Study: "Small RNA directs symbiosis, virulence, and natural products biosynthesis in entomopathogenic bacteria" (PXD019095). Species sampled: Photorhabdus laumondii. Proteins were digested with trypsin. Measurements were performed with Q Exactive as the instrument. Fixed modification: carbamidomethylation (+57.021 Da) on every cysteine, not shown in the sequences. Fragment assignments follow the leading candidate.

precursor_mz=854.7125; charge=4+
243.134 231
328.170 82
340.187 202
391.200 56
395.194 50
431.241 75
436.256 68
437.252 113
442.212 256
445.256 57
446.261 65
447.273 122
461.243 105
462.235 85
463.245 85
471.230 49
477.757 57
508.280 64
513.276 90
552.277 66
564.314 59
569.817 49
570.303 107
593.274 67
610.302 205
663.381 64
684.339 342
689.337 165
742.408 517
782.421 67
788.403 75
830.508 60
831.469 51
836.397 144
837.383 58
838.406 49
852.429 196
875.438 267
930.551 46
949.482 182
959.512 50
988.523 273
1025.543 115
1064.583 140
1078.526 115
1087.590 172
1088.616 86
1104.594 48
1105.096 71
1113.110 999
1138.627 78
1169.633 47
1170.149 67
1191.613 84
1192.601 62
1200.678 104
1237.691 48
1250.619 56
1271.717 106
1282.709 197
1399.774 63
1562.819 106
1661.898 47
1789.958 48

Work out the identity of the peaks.
437.252 -> y3 +YVR, 552.277 -> y4 +D, 689.337 -> y5 +H, 788.403 -> y6 +V, 875.438 -> y7 +S, 988.523 -> y8 +L, 1087.590 -> y9 +V, 1200.678 -> y10 +L, 1271.717 -> y11 +A, 1399.774 -> y12 +Q, 1562.819 -> y13 +Y, 1661.898 -> y14 +V, 1789.958 -> y15 +Q, 959.512 -> y16++ +Q, 1064.583 -> y18++ +PL, 1113.110 -> y19++ +P, 742.408 -> y19+++, 1282.709 -> y22++ +PEL, 243.134 -> b2 +IE, 340.187 -> b3 +P, 471.230 -> b4 +M, 570.303 -> b5 +V, 684.339 -> b6 +N, 852.429 -> b8 +PA, 949.482 -> b9 +P, 1078.526 -> b10 +E, 1191.613 -> b11 +L, 1104.594 -> y19-NH3++, 328.170 -> internal PMV, 391.200 -> internal QVY, 395.194 -> internal PAPE, 436.256 -> internal PPLQ, 442.212 -> internal PMVN, 462.235 -> internal VYQA, 508.280 -> internal PAPEL, 564.314 -> internal PPLQQ, 610.302 -> internal PMVNPA, 663.381 -> internal PPLQQV, 1105.096 -> y19-NH3++ isotope, 1192.601 -> b11 isotope

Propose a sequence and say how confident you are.
IEPMVNPAPELPPLQQVYQALVLSVHDYVR (99%)